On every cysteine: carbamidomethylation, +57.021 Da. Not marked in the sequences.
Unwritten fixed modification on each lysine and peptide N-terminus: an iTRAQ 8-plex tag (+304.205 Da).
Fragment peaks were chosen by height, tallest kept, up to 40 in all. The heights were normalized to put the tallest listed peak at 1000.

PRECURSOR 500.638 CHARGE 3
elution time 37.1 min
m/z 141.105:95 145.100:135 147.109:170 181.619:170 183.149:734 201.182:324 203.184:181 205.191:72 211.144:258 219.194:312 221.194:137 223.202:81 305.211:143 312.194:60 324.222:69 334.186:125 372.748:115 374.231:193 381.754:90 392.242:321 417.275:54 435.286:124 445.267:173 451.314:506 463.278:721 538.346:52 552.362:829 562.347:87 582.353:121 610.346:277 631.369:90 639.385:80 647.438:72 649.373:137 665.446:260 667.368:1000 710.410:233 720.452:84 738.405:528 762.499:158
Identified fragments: 451.31 = y1, 552.36 = y2, 665.45 = y3, 762.50 = y4, 381.75 = y4^2, 417.28 = y5^2, 392.24 = b1, 463.28 = b2, 610.35 = b3, 667.37 = b4, 738.41 = b5, 647.44 = y3-H2O, 324.22 = y3-H2O^2, 372.75 = y4-H2O^2, 445.27 = b2-H2O, 435.29 = a2, 582.35 = a3, 710.41 = a5, 183.15 = internal-PL-CO, 211.14 = internal-PL, 305.21 = cleaved tag
Sequence: SAFGAPLTK [0.99]
Molecular formula: C55[13C]14H114N16[15N]2O18; Stretches of unproven order: none

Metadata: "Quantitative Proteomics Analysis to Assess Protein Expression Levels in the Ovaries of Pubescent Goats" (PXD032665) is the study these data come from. Organism: Capra hircus. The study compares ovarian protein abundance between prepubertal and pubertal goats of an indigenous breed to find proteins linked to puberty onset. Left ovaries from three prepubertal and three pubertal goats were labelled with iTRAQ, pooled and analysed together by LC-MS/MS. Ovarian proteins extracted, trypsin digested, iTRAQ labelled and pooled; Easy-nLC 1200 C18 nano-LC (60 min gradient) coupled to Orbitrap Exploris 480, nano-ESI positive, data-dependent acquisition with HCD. Sample conditions: strain: Anhui white goat; material: ovary; itraq mix: prepubertal and pubertal ovaries. The protease used was trypsin.